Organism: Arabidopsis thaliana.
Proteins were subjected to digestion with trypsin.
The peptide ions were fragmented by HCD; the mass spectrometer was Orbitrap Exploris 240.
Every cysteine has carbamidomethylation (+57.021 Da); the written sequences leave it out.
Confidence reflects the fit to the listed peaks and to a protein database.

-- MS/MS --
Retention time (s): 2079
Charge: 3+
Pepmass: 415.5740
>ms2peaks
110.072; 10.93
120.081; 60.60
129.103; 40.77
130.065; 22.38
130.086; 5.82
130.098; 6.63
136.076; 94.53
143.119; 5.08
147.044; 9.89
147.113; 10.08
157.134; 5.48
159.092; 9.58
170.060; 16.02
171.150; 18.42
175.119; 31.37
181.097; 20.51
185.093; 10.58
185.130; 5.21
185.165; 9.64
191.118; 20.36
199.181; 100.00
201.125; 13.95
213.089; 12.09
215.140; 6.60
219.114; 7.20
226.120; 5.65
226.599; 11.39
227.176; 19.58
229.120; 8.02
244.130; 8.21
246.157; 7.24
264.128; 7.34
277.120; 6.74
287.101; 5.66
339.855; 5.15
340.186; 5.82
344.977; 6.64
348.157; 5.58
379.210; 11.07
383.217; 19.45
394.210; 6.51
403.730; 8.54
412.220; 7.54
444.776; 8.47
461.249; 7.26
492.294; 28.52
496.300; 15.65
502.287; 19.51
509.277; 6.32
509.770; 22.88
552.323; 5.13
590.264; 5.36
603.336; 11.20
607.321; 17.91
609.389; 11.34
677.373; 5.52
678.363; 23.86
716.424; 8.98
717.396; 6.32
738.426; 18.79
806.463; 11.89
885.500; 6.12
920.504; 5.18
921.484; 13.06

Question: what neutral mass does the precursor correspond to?
1243.700 Da, where the mass equals 3 times (m/z − 1.00728).

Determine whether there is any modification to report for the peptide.
Yes, report deamidation on N7.

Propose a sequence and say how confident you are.
LIPDKAN[Deamidated]LGFR
Match confidence: very strong, 99%

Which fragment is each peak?
imm(F) 120.081; y1 175.119; a2 199.181; b2 227.176; y9+++ 340.186; y3 379.210; y7++ 403.730; internal PDKA 412.220; y8++ 461.249; y4 492.294; y9++ 509.770; y5 607.321; y6 678.363; y7 806.463; y8 921.484